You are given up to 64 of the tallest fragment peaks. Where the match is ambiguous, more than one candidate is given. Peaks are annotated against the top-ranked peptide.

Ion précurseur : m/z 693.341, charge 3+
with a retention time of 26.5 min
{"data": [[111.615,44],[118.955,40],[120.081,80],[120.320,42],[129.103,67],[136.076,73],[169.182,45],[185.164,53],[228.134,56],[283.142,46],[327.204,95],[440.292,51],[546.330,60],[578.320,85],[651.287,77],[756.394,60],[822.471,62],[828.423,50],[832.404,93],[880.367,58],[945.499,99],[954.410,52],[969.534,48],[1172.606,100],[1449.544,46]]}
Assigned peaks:
mz,ion
546.330,y5
822.471,y7 +YI
969.534,y8 +F
651.287,b5
880.367,b7 +ND
129.103,y1-18
120.081,F immonium
136.076,Y immonium
Potential peptides:
- RYMAENDTQFYIINATK (prob. 90%)
Modifications: none
Elemental formula: C92H140N24O29S
Intensity explained: 33%
Backbone bonds with an ion: 5 of 16
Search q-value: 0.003
Protein's organism: Eubacterium maltosivorans
Neutral mass: 2077.001 Da
Residues whose order the peaks leave open: R1-E5, N6-D7, T8-Q9, Y11-I12, I13-K17

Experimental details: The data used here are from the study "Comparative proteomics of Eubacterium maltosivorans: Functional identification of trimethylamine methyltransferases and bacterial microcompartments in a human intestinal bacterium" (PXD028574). The sample was obtained from Eubacterium maltosivorans. Eubacterium maltosivorans, a human gut bacterium, was grown on different quaternary amines (carnitine, choline, betaine) and a further condition to identify proteins such as trimethylamine methyltransferases and bacterial microcompartment proteins involved in their degradation. Each condition was done in two biological replicates and analysed by shotgun proteomics. Sample details: material: cells; medium: basal medium with 2.5 g/L peptone and 2.5 g/L yeast extract; time: late exponential phase. The peptides result from digestion with trypsin. Spectra from Orbitrap Exploris 480, fragmentation method HCD.